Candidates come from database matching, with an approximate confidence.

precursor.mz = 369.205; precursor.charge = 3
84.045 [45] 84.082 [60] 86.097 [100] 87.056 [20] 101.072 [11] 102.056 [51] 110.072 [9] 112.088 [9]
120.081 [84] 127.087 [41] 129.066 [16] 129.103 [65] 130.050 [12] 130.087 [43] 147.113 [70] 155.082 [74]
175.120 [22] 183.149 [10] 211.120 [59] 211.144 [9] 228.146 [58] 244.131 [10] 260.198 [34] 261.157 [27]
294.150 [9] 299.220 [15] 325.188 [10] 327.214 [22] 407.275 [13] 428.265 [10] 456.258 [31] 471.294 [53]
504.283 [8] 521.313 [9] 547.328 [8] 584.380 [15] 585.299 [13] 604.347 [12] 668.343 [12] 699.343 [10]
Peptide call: ARVEENFLK, very strong
Mods: none; Molecular formula: C49H80N14O15; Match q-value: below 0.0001; Protein: PAT complex subunit CCDC47 (CCDC47, Q96A33); Residues: 411-419; Organism: Homo sapiens; Precursor neutral mass: 1104.593 Da; Residues whose order the peaks leave open: A1-R2
Assignments: 84.05 = immonium E-H2O | 84.08 = immonium K-NH3 | 86.10 = immonium L/I | 87.06 = immonium N | 102.06 = immonium E | 112.09 = immonium R-NH3 | 120.08 = immonium F | 129.10 = y1-H2O | 130.09 = y1-NH3 | 147.11 = y1 | 211.12 = b2-NH3 | 228.15 = b2 | 260.20 = y2 | 261.16 = y4(2+) | 299.22 = a3 | 327.21 = b3 | 428.27 = a4 | 456.26 = b4 | 504.28 = y4-NH3 | 521.31 = y4 | 585.30 = b5 | 699.34 = b6

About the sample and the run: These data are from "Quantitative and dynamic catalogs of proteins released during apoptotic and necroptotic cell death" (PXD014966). Sample species: Homo sapiens. Conditions of this sample: time: 7 h; method: label-free. Digestion was done with trypsin. Method used for fragmentation: HCD.